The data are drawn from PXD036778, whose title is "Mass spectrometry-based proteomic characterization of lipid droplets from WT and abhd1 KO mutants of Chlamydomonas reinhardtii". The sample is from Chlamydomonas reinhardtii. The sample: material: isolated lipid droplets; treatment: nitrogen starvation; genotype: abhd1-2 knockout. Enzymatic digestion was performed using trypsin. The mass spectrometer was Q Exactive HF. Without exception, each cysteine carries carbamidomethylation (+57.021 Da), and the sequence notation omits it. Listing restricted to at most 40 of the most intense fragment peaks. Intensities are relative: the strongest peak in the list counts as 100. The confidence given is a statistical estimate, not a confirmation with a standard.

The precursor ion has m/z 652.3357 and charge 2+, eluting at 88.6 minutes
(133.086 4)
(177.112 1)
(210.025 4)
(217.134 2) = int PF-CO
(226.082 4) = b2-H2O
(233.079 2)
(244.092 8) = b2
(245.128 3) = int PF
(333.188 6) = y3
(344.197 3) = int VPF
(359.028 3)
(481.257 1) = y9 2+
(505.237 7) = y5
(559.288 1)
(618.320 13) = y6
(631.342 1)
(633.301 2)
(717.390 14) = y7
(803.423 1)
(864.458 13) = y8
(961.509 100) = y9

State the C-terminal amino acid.
It is arginine (R).

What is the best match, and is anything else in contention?
ENVPFVLGDTGR
Chance of being right: 99%

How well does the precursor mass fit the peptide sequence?
The computed m/z is 652.3357; the error is therefore 0.0 ppm.